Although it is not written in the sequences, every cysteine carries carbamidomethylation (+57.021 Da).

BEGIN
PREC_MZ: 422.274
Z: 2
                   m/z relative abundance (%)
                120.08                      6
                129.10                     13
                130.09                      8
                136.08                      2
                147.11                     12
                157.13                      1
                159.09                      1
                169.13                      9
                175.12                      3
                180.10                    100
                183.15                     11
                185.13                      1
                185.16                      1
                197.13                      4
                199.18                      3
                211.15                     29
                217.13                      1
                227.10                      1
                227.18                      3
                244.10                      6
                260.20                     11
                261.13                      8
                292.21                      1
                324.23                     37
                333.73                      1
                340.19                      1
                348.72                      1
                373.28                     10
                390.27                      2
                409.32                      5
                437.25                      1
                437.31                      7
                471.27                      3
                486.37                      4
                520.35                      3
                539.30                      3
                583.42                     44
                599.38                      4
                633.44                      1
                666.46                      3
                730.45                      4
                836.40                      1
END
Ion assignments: 147.11 y1 +K; 260.20 y2 +L; 373.28 y3 +L; 486.37 y4 +L; 583.42 y5 +P; 292.21 y5++; 730.45 y6 +M(ox); 261.13 b2 +LM(ox); 471.27 b4 +PL; 129.10 y1-H2O; 130.09 y1-NH3; 666.46 y6-CH4SO; 197.13 b2-CH4SO; 520.35 b5-CH4SO; 633.44 b6-CH4SO; 390.27 prec-CH4SO++; 324.23 int. PLL; 437.31 int. PLLL
Best match: LM(ox)PLLLK (very strong)
PTMs: oxidation on M2
Molecular formula: C40H74N8O9S
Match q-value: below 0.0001
Order not shown by the fragments: none

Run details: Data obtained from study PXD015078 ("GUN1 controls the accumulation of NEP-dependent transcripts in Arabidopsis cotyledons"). Source species: Arabidopsis thaliana. The sample: strain: Col-0; genotype: wild type; material: seedlings (cotyledons); treatment: none (no lincomycin); time: 6 days after sowing; extract: soluble protein fraction. Proteins were subjected to digestion with trypsin. Instrument = Q Exactive.